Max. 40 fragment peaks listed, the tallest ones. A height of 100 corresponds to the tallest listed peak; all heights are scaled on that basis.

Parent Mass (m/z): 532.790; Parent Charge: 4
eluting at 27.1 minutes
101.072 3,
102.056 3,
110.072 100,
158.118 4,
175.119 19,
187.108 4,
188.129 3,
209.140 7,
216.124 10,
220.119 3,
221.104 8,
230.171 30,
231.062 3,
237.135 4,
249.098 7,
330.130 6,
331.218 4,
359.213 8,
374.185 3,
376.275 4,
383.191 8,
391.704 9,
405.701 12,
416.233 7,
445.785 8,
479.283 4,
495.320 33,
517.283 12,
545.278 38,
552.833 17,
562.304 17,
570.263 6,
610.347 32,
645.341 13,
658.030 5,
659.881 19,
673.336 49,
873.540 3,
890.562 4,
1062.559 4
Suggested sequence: [+229.1629]-EGEQHVDDVSSALK[+229.1629]R
Match confidence: high, 99%
Mods: a TMT 6/10/11-plex tag on the N-terminus and a TMT 6/10/11-plex tag on K14; Formula: C84[13C]8H152N24[15N]2O31; Monoisotopic mass: 2127.1326 Da; Share of listed intensity explained: 83%; Bond coverage: 10 of 14; Taxon: Mus musculus; Observed mass: 2127.131 Da
Ion assignments:
101.07 → imm(Q)
102.06 → imm(E)
110.07 → imm(H)
175.12 → y1
187.11 → int VS
209.14 → int HV-CO
230.17 → tag ion
231.06 → int DD
237.14 → int HV
330.13 → int VDD
331.22 → a1
359.21 → b1
405.70 → b5++
416.23 → b2
445.79 → y6++
495.32 → y7++
517.28 → a3
545.28 → b3
552.83 → y8++
570.26 → b8++
610.35 → y9++
645.34 → a4
659.88 → y10++
673.34 → b4
873.54 → y6-NH3
890.56 → y6

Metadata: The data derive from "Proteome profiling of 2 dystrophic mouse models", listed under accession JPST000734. The sample analysed here came from Mus musculus. Sample conditions: strain: C57BL/6 background; material: tibialis anterior muscle; health: mixed: healthy and Duchenne muscular dystrophy models; time: 80 weeks of age; multiplexed genotypes: wild type, mdx, mdx52 (3 mice each); fraction: IEF fraction 58. The peptides result from digestion with trypsin. Note that the data were acquired on Q Exactive with HCD fragmentation.